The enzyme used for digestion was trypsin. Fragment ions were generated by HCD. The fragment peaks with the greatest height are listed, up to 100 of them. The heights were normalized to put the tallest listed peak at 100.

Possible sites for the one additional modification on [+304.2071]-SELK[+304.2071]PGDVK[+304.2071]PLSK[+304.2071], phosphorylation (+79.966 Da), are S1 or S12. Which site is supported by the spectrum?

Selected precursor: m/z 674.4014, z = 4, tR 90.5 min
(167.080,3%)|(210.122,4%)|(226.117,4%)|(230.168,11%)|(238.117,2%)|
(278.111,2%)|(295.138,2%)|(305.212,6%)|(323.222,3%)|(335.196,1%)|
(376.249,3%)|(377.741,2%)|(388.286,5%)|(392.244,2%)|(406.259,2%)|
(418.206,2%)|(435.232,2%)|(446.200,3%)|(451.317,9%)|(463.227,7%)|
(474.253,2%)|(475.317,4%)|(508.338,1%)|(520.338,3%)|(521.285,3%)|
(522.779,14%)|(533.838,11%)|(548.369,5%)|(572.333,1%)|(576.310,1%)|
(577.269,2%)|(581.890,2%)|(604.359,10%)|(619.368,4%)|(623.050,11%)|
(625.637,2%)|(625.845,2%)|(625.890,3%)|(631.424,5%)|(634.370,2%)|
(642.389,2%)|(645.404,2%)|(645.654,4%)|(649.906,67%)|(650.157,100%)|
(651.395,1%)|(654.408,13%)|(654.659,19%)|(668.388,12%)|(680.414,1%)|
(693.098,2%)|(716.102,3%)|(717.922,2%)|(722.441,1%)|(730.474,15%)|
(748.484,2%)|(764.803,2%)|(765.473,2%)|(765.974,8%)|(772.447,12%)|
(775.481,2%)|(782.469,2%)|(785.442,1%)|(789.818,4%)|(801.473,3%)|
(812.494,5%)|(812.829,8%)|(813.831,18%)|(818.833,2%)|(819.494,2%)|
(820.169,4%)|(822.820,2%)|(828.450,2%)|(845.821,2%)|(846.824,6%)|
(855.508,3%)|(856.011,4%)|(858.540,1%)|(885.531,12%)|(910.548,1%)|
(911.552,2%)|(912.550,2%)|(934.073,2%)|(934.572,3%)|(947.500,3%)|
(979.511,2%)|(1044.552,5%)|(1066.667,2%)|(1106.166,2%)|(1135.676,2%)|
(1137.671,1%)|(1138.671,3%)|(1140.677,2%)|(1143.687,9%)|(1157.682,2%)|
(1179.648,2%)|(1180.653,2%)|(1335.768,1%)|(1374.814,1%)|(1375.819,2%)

The signal assigned to b(4) 2+ at 533.838, b(9) 3+ at 623.050 and b(7) 2+ at 668.388 is compatible with S12 and not with S1. Localized to S12: [+304.2071]-SELK[+304.2071]PGDVK[+304.2071]PLS[+79.9663]K[+304.2071].

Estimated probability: 0.98
Fragment annotation: 305.212: tag ion; 392.244: b(1); 451.317: y(1); 520.338: y(2)-H3PO4; 521.285: b(2); 533.838: b(4) 2+; 581.890: y(5)-H3PO4 2+; 623.050: b(9) 3+; 631.424: y(6)-H3PO4 2+; 634.370: b(3); 649.906: prec-H3PO4 4+; 650.157: prec-H3PO4 4+ isotope; 668.388: b(7) 2+; 680.414: y(6) 2+; 693.098: b(11) 3+; 717.922: b(8) 2+; 730.474: y(4)-H3PO4; 765.974: y(9)-H3PO4 2+; 801.473: int(PGDVK[+304.2071]); 828.450: y(4); 934.073: b(9) 2+; 934.572: b(9) 2+ isotope; 1066.667: b(4); 1335.768: b(7)